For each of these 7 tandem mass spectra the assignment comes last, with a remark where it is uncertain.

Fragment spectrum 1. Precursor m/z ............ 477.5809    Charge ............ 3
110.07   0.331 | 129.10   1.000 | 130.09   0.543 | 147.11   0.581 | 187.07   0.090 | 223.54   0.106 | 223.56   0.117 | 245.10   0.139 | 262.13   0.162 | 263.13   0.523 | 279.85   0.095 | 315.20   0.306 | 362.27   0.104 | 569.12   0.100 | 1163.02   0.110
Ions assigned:
147.11,y1
315.20,y3
129.10,y1-H2O
130.09,y1-NH3
187.07,int DA
110.07,Imm-H
Best match: KDAIFMHC(+57.02)LPAK (60%); none of these (40%)
Observed mass: 1429.721 Da

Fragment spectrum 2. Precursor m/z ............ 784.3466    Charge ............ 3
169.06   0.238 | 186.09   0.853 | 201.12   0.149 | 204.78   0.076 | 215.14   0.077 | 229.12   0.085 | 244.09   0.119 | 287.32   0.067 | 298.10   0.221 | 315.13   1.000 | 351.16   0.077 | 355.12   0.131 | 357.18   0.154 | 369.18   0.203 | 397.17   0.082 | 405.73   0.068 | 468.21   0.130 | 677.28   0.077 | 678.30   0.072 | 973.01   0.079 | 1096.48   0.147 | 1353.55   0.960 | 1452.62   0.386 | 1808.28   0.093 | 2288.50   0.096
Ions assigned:
1353.55,y11
677.28,y11^2+
1452.62,y12
186.09,b2
315.13,b3
169.06,b2-NH3
298.10,b3-NH3
397.17,b4-NH3
201.12,int EV-CO
229.12,int EV
244.09,int NE
357.18,int VEQ
Best match: ANEVEQDIVGAEWSEHC(+57.02)SYK (60%); none of these (40%)
Observed mass: 2350.018 Da

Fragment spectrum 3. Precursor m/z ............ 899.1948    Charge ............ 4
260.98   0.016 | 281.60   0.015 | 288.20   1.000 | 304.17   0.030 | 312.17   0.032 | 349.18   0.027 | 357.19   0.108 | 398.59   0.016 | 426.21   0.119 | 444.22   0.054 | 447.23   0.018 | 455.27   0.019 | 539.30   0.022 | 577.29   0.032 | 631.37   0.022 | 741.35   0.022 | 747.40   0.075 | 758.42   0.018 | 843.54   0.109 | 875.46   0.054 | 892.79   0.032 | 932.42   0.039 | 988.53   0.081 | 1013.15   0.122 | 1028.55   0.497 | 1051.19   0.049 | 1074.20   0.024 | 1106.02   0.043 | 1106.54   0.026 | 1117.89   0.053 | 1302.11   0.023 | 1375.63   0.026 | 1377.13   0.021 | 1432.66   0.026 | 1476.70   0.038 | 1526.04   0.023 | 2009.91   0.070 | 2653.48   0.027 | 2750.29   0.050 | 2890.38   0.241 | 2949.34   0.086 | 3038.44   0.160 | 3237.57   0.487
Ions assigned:
288.20,y2
1028.55,y9
2890.38,y25
1013.15,y26^3+
3237.57,y28
357.19,b3
444.22,b4
426.21,b4-H2O
539.30,b5-H2O
Best match: GWLSLFSESENAGNRWEFLARDPPGNIFDIR (60%); none of these (40%)
Observed mass: 3592.750 Da

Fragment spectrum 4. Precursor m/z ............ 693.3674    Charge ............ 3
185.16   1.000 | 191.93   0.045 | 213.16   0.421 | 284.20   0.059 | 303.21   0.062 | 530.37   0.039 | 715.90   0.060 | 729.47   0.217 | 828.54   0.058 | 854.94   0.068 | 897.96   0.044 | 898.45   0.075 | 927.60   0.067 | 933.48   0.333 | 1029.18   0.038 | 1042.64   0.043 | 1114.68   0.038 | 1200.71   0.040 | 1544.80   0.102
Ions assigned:
303.21,y2
530.37,y4
729.47,y6
828.54,y7
927.60,y8
1042.64,y9
1200.71,y11
1544.80,y14
897.96,y16^2+
933.48,y17^2+
213.16,b2
284.20,b3
185.16,a2
Best match: VIASYDNDSADVVAQKVRK (99%)
Mods: none
Protein: Succinate-semialdehyde dehydrogenase (gabD, A0A060HQR8)
Observed mass: 2077.080 Da
Stretches of unproven order: V1-I2, S4-Y5, D6-D8, S9-A10, A14-Q15, K16-V17, R18-K19

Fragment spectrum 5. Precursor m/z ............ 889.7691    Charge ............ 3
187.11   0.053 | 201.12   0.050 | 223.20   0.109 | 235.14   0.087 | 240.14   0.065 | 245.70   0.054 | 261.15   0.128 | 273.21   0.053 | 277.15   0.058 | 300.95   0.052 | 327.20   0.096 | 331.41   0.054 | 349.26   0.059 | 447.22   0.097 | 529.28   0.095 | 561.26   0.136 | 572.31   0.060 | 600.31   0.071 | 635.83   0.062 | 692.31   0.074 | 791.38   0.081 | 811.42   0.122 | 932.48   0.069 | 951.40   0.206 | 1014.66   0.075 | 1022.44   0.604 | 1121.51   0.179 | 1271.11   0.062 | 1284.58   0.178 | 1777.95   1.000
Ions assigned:
261.15,y2
447.22,y4
561.26,y5
692.31,y6
791.38,y7
951.40,y8
1022.44,y9
1121.51,y10
1284.58,y11
201.12,b2
572.31,b6
529.28,b11^2+
600.31,b13^2+
635.83,b14^2+
277.15,int LY
327.20,int LAAA
Best match: ISAGKDPM(+15.99)GLAAAALYVAC(+57.02)VMNGENK (99%)
Mods: oxidation on M8 and carbamidomethylation on C19
Protein: Transcription initiation factor IIB (tfb1, A0A060HC45)
Observed mass: 2666.285 Da
Stretches of unproven order: I1-S2, A3-D6, P7-A11, G23-E24, N25-K26

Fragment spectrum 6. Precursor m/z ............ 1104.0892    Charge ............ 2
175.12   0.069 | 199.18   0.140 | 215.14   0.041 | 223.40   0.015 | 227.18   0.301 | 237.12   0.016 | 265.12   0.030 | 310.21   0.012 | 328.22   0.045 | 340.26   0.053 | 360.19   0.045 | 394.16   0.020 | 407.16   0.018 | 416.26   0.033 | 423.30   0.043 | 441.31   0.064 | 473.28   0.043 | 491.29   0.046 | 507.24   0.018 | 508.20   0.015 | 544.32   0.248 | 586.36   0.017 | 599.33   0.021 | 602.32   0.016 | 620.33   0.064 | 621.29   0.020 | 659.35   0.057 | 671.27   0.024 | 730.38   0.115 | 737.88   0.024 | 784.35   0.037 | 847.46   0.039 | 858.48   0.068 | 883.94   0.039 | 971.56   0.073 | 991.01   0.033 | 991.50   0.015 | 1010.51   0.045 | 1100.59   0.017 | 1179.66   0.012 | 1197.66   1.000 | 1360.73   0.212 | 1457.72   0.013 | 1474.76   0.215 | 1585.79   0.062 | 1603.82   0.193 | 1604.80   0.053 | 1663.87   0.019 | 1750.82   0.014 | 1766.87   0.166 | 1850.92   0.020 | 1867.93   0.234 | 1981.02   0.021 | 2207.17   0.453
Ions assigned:
175.12,y1
416.26,y3
544.32,y4
659.35,y5
730.38,y6
858.48,y7
971.56,y8
1100.59,y9
1197.66,y10
599.33,y10^2+
1360.73,y11
1474.76,y12
737.88,y12^2+
1603.82,y13
1766.87,y14
883.94,y14^2+
1867.93,y15
1981.02,y16
991.01,y16^2+
227.18,b2
340.26,b3
441.31,b4
847.46,b7
1010.51,b8
1663.87,b14
1179.66,y10-H2O
1457.72,y12-NH3
1585.79,y13-H2O
423.30,b4-H2O
586.36,b5-H2O
199.18,a2
2207.17,precursor
215.14,int IT
237.12,int TY-CO
265.12,int TY
310.21,int LIT-H2O
328.22,int LIT
394.16,int TYE
407.16,int YEN
491.29,int LITY
507.24,int ITYE
508.20,int TYEN
Best match: ILITYENYPELKADQQLR (99%)
Mods: none
Protein: LemA family protein (NVIE_017520, A0A060HLB9)
Observed mass: 2206.164 Da
Stretches of unproven order: Q16-L17

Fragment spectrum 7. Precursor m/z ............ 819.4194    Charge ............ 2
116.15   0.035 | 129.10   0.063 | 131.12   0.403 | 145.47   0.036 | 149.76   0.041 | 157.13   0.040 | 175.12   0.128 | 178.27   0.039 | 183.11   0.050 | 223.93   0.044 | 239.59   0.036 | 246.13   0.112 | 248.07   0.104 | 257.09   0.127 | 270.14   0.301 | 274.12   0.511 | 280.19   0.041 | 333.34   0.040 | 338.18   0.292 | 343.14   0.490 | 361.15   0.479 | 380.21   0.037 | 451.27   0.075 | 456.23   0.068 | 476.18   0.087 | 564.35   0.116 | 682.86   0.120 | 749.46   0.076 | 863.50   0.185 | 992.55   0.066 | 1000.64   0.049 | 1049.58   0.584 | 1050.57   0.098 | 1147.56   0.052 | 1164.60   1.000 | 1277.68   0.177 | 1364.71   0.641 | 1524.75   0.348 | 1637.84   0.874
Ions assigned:
175.12,y1
338.18,y2
451.27,y3
564.35,y4
749.46,y6
863.50,y7
992.55,y8
1049.58,y9
1164.60,y10
1277.68,y11
1364.71,y12
682.86,y12^2+
1524.75,y13
274.12,b2
361.15,b3
343.14,b3-H2O
456.23,b4-H2O
246.13,a2
1637.84,precursor
248.07,int C(+57.02)S
476.18,int C(+57.02)SID
Best match: IC(+57.02)SIDGENGKLIYR (99%)
Mods: carbamidomethylation on C2
Protein: Citrate synthase (gltA, A0A060HJQ2)
Observed mass: 1636.824 Da
Stretches of unproven order: G9-K10

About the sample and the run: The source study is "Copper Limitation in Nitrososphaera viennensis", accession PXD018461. The analysed material came from Nitrososphaera viennensis EN76. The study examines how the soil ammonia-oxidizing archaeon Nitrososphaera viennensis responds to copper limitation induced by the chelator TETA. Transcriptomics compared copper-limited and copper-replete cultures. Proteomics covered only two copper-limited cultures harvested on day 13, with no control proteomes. Digestion: trypsin. Instrument = Q Exactive Plus. Processing: isotope clusters collapsed and converted to charge 1; other peaks left as measured.